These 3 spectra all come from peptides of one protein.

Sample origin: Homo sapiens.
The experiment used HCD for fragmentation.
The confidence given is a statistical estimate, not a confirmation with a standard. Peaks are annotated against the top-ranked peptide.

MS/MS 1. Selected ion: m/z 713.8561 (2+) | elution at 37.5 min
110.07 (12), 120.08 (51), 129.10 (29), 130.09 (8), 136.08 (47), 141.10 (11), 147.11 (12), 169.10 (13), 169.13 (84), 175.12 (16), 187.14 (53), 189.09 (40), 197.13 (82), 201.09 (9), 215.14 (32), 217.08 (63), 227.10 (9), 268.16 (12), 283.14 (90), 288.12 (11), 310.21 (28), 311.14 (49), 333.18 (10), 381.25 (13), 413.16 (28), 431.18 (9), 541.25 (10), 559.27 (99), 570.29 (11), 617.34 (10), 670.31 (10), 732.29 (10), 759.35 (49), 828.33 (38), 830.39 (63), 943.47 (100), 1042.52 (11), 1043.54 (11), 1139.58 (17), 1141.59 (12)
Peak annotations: 943.47 [y9], 559.27 [y5], 169.13 [PV-CO internal], 197.13 [PV internal], 830.39 [y8], 217.08 [b2], 759.35 [y7], 189.09 [a2], 129.10 [y1-H2O], 413.16 [PEAD internal], 310.21 [PVL internal], 1139.58 [y11], 169.10 [AP internal], 381.25 [APVL internal], 268.16 [APV internal], 147.11 [y1], 1042.52 [y10], 288.12 [b3], 570.29 [y11²⁺], 141.10 [AP-CO internal], 541.25 [y5-H2O], 333.18 [y3], 670.31 [y6-H2O], 227.10 [EP internal], 201.09 [EA internal], 130.09 [y1-NH3]
What it could be:
* SEAPVLAAEPEADK (confidence 0.99)

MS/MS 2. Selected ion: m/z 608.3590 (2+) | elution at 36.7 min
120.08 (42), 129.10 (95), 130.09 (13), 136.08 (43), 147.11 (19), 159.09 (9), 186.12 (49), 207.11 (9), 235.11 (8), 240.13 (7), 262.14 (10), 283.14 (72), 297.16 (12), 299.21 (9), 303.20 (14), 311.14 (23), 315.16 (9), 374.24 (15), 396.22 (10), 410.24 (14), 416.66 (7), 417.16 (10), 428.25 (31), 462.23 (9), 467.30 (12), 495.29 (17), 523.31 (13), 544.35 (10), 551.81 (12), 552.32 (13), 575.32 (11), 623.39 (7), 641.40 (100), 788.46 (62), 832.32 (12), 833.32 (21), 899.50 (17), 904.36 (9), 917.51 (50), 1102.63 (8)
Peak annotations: 641.40 [y7], 129.10 [y1-H2O], 788.46 [y8], 917.51 [y9], 120.08 [immonium F], 428.25 [b3], 147.11 [y1], 495.29 [PGLAGV internal], 899.50 [y9-H2O], 374.24 [y4], 303.20 [y3], 410.24 [b3-H2O], 130.09 [y1-NH3], 523.31 [y10²⁺], 575.32 [b4], 544.35 [y6], 396.22 [PGLAG internal], 299.21 [b2]
What it could be:
* [Acetyl]-KKEFPGLAGVK (confidence 0.95)

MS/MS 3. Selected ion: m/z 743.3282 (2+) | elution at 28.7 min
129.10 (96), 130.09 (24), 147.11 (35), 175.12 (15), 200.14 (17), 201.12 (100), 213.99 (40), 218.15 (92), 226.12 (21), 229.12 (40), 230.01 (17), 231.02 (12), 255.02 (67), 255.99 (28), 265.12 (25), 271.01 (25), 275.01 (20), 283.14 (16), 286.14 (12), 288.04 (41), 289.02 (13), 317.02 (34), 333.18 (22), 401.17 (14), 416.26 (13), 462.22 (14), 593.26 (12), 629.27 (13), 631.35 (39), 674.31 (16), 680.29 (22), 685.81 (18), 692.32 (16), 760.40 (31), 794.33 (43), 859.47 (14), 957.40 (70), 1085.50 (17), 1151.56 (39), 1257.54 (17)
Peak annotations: 201.12 [a2], 129.10 [y1-H2O], 218.15 [y2], 957.40 [y8], 794.33 [y7], 229.12 [b2], 147.11 [y1], 130.09 [y1-NH3], 333.18 [y3], 680.29 [y6], 685.81 [y12²⁺], 1085.50 [y9], 200.14 [y2-H2O], 1257.54 [y11], 692.32 [b6], 674.31 [b6-H2O], 401.17 [b4], 462.22 [y4], 629.27 [y11²⁺], 593.26 [y5], 286.14 [b3]
What it could be:
* DLGDKYNSMEDAK (confidence 0.99)

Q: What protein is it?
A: Thioredoxin domain-containing protein 5 (TXNDC5, Q8NBS9).

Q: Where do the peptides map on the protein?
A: DLGDKYNSMEDAK (101-113), SEAPVLAAEPEADK (308-321), KKEFPGLAGVK (365-375).

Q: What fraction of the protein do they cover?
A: The peptides cover 38 of the 432 residues, i.e. 9%.